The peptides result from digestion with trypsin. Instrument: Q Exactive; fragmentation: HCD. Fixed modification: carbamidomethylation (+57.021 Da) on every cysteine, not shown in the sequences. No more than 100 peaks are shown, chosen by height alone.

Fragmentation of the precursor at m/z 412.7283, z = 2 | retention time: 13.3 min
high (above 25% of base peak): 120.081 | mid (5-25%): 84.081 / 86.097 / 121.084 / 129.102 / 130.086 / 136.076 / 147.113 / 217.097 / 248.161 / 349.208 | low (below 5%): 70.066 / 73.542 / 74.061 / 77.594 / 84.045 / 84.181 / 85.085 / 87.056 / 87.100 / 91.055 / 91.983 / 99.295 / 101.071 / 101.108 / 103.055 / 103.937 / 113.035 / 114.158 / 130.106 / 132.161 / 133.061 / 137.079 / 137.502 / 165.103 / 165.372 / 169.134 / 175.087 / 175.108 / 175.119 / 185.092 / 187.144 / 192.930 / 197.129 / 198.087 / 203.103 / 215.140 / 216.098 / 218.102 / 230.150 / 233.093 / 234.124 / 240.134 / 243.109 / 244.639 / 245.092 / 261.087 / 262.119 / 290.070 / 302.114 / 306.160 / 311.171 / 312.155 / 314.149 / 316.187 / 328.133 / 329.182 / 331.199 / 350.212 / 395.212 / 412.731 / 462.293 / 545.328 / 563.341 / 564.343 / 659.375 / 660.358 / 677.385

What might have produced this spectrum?
FNTLTTK
ID confidence: 90%
Not ruled out: none

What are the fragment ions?
immonium F (120.08), immonium L/I (86.10), y1-H2O (129.10), y1 (147.11), y3 (349.21), immonium K-NH3 (84.08), y2 (248.16), immonium F 13C (121.08), y1-NH3 (130.09), b2 (262.12), b2-NH3 (245.09), y5 (563.34), int NT (216.10), int TL-CO (187.14), int TL (215.14), y2-H2O (230.15), y6-NH3 (660.36), y4 (462.29), immonium N (87.06), immonium T (74.06), y6 (677.39), int TT-H2O (185.09), a2 (234.12), int NT-H2O (198.09), y1-H2O 13C (130.11), y5 13C (564.34), precursor++ (412.73), immonium L/I 13C (87.10), int TLT (316.19), int NTL (329.18), y5-H2O (545.33), y3 13C (350.21), y6-H2O (659.38), int TL-H2O (197.13), int NTL-H2O (311.17), int TT-CO (175.11), immonium K-NH3 13C (85.09), y3-H2O (331.20), int TT (203.10), immonium K (101.11)

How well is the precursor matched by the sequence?
The deviation from the calculated m/z of 412.7293 is -2.3 ppm.